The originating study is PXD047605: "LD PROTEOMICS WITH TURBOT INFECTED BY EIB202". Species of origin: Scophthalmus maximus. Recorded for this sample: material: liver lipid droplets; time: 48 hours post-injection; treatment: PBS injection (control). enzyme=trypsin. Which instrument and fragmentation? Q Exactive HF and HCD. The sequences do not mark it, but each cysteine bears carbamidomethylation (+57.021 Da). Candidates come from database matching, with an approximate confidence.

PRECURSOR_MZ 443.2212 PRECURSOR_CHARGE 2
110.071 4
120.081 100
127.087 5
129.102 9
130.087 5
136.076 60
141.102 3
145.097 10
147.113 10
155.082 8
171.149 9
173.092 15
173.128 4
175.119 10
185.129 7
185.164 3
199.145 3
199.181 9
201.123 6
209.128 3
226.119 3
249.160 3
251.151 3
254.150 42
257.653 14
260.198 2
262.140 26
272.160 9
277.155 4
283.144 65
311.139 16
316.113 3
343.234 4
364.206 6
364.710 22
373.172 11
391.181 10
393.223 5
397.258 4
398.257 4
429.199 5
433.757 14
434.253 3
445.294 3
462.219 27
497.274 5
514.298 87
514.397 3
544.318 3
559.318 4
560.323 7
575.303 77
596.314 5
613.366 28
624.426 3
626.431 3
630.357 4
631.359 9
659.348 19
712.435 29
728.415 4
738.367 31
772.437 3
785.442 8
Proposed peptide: FYLAEDK
Certainty: very high, 99%
Other possibilities: none in contention
Modifications: none
Molecular formula: C42H60N8O13
Precursor error: -0.2 ppm
Cleavage: one end was not made by the enzyme
Order taken from the database: none
Labelled peaks: 120.08 imm(F); 129.10 y1-H2O; 130.09 y1-NH3; 136.08 imm(Y); 147.11 y1; 185.13 internal LA; 249.16 internal YL-CO; 262.14 y2; 277.16 internal YL; 283.14 a2; 311.14 b2; 316.11 internal AED; 373.17 y3-H2O; 391.18 y3; 429.20 internal LAED; 462.22 y4; 575.30 y5; 738.37 y6